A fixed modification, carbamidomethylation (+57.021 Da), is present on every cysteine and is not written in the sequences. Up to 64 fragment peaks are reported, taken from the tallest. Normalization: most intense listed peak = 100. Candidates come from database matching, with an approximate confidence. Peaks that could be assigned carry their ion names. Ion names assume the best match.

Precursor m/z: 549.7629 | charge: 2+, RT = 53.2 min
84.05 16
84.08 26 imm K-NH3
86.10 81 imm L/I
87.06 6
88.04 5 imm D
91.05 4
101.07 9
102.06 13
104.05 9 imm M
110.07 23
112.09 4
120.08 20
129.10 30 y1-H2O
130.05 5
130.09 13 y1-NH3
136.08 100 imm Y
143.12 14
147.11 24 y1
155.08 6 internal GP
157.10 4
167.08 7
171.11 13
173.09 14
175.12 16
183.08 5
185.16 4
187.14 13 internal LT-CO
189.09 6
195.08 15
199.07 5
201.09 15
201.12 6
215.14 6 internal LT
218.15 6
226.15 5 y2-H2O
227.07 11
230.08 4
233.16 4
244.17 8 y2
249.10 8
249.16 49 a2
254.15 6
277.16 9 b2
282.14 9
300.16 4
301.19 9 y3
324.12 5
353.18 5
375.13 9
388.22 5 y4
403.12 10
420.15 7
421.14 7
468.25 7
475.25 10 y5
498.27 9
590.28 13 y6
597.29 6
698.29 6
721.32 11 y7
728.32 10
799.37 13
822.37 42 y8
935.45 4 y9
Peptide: YLTMDSSGPK
ID confidence: confident
Modifications: none
Formula: C47H75N11O17S
Calculated monoisotopic mass: 1097.5063 Da
Share of listed intensity explained: 57%
Cleavages seen: 9 of 9
From protein: Stress-70 protein, mitochondrial (HSPA9, P38646)
Protein positions: 331-340
Species: Homo sapiens
Neutral mass: 1097.511 Da

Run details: The sample was sourced from Homo sapiens. Conditions of this sample: material: cell line; strain: HEYA8. The method of fragmentation was HCD.